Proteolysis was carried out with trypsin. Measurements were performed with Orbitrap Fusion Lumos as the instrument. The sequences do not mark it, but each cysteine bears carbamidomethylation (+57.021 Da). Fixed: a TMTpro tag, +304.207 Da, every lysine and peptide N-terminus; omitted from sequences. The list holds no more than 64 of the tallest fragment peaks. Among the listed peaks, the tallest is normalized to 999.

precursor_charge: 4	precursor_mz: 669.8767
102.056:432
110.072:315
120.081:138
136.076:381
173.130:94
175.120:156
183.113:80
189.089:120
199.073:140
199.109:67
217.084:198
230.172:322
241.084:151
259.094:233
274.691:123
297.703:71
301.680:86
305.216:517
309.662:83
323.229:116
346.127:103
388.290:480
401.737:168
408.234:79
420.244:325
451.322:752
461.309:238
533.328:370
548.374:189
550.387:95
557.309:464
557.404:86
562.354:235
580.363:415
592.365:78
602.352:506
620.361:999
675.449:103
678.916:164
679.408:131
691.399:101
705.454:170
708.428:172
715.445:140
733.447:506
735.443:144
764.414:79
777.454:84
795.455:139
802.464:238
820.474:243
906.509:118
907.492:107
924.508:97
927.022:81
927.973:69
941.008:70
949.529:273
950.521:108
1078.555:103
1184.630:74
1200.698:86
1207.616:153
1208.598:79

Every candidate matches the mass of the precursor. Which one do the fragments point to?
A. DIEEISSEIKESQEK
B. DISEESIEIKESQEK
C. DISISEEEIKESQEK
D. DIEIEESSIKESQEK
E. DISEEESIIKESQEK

The answer is DISISEEEIKESQEK, option C. The counts of b and y ions that match are 10 for A, 11 for B, 14 for C, 9 for D and 10 for E.

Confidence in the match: 0.99
Peak assignments: 451.322 [y1], 580.363 [y2], 708.428 [y3], 795.455 [y4], 924.508 [y5], 678.916 [y6(2+)], 735.443 [y7(2+)], 420.244 [b1], 533.328 [b2], 620.361 [b3], 733.447 [b4], 820.474 [b5], 949.529 [b6], 1078.555 [b7], 1207.616 [b8], 562.354 [y2-H2O], 691.399 [y3-NH3], 777.454 [y4-H2O], 602.352 [b3-H2O], 715.445 [b4-H2O], 802.464 [b5-H2O], 592.365 [a3], 705.454 [a4], 189.089 [int SE-CO], 199.073 [int SE-H2O], 217.084 [int SE], 241.084 [int EE-H2O], 259.094 [int EE], 346.127 [int SEE], 102.056 [imm E], 305.216 [intact tag]